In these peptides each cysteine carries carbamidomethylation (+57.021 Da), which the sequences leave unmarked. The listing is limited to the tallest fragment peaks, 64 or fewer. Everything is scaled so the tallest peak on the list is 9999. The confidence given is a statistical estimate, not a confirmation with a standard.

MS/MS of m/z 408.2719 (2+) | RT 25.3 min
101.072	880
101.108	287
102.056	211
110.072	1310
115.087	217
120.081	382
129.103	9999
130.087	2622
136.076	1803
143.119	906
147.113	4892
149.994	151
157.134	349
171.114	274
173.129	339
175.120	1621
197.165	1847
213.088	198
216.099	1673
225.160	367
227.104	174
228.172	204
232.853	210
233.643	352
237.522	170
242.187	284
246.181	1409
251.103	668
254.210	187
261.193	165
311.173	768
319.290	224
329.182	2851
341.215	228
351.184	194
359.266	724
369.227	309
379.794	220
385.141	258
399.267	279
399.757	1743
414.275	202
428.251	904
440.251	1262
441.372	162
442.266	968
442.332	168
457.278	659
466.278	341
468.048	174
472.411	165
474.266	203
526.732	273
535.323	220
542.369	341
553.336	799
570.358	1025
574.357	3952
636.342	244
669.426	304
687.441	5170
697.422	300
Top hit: KLEAKVK
Confidence: tentative
Not ruled out: KIEAKVK, tentative
Precursor neutral mass: 814.529 Da
Fragment ions for the leading candidate: a1 (101.108), imm. E (102.056), y1-H2O (129.103), y1-NH3 (130.087), y1 (147.113), b2-NH3 (225.160), y2-H2O (228.172), b2 (242.187), y2 (246.181), int EAK-H2O (311.173), int EAK (329.182), parent-H2O++ (399.267), parent-NH3++ (399.757), a4 (414.275), int EAKV (428.251), b4 (442.266), a5 (542.369), b5-NH3 (553.336), b5 (570.358), y5 (574.357), b6 (669.426), y6 (687.441)

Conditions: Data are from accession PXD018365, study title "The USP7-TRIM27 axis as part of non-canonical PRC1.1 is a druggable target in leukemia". Organism(s): Homo sapiens. Protein cleavage by trypsin. Measured on Q Exactive (HCD).